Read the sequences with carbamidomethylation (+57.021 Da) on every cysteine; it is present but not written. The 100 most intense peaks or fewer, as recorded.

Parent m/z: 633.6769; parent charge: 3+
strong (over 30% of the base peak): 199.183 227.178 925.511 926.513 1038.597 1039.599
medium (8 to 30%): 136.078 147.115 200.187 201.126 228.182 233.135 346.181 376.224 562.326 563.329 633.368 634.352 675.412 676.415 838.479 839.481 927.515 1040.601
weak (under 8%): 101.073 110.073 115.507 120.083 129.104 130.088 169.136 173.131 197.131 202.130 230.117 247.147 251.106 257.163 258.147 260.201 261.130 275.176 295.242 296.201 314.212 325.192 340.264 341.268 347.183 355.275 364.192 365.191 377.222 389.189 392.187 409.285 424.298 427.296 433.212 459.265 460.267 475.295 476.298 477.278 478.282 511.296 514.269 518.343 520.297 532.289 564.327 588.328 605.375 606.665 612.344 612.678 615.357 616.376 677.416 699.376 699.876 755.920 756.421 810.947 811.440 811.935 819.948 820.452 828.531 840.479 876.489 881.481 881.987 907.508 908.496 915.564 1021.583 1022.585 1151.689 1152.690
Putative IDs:
- M[Oxidation]LQLTEDHSLVNELLK: 90%
PTMs: oxidation on M1; Formula: C82H139N21O28S; Mass error: +14.2 ppm; Intensity explained: 13%; From protein: protein-serine/threonine phosphatase (CKN69_10850, A0A2R8A1A0); Protein positions: 130-145; Protein's organism: Carnobacterium divergens
Fragment annotation: 147.115 -> y1, 260.201 -> y2, 616.376 -> y5, 828.531 -> y7, 915.564 -> y8, 699.376 -> y12 2+, 755.920 -> y13 2+, 819.948 -> y14 2+, 876.489 -> y15 2+, 261.130 -> b2, 389.189 -> b3, 129.104 -> y1-H2O, 130.088 -> y1-NH3, 355.275 -> y3-H2O, 810.947 -> y14-H2O 2+, 811.440 -> y14-NH3 2+, 197.131 -> b2-CH4SO, 325.192 -> b3-CH4SO, 233.135 -> a2, 612.344 -> parent-CH4SO 3+, 101.073 -> imm. Q, 110.073 -> imm. H, 612.678 -> parent-CH4SO 3+ isotope, 699.876 -> y12 2+ isotope, 756.421 -> y13 2+ isotope, 811.935 -> y14-NH3 2+ isotope, 820.452 -> y14 2+ isotope
Looks chimeric with: LLLSYLSVTQK, 2+, precursor 632.89. Ions: 227.178 -> b2, 275.176 -> y2, 340.264 -> b3, 376.224 -> y3, 427.296 -> b4, 475.295 -> y4, 562.326 -> y5, 675.412 -> y6, 838.479 -> y7, 925.511 -> y8, 1038.597 -> y9, 1151.689 -> y10

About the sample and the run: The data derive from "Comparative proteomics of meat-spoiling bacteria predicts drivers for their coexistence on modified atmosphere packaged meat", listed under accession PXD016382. Conditions of this sample: material: bacterial cells; medium: meat simulation medium; time: exponential growth phase. Enzyme: trypsin. The measurements used Q Exactive HF-X as the mass spectrometer and HCD for fragmentation.